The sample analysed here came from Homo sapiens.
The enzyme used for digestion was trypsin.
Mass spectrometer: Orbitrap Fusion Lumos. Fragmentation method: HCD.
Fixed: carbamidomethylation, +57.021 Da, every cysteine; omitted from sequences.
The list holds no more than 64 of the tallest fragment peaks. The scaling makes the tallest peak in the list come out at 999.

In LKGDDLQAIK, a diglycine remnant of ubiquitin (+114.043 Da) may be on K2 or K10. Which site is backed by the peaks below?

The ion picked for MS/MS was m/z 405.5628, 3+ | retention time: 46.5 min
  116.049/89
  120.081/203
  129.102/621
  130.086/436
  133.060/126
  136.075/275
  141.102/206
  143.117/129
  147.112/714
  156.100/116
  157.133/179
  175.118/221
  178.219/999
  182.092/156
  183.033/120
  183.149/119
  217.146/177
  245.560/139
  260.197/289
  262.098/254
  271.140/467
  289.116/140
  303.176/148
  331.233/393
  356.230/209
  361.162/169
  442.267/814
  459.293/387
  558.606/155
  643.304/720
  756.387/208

The signal assigned to y_1 at 147.112, y_3 at 331.233 and b_5 at 643.304 is compatible with K2 and not with K10. Answer: K2 (LK(+114.04)GDDLQAIK).

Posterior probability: 99%
Annotation: [(129.102, "y_1-H2O"), (130.086, "y_1-NH3"), (147.112, "y_1"), (260.197, "y_2"), (331.233, "y_3"), (356.230, "b_2"), (442.267, "y_4-NH3"), (459.293, "y_4"), (643.304, "b_5"), (756.387, "b_6")]